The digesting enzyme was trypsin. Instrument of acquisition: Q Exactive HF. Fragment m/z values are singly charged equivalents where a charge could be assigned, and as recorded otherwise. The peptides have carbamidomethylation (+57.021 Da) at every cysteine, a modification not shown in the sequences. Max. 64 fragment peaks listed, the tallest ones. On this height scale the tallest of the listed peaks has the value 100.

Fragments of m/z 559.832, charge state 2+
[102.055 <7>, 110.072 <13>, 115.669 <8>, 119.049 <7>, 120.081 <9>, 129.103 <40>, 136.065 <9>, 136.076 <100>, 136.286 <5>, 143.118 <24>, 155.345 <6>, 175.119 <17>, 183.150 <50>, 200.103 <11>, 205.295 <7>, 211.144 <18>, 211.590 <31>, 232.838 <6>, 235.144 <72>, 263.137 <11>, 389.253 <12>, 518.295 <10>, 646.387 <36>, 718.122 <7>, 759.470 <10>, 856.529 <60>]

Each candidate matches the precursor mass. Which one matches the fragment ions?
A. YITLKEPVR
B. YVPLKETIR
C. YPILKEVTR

The answer is B, YVPLKETIR.

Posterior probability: 99%
Peaks accounted for: 175.119 = y1 +R, 389.253 = y3 +TI, 518.295 = y4 +E, 646.387 = y5 +K, 759.470 = y6 +L, 856.529 = y7 +P, 263.137 = b2 +YV, 235.144 = a2, 183.150 = internal-PL-CO, 211.144 = internal-PL, 102.055 = E immonium, 136.076 = Y immonium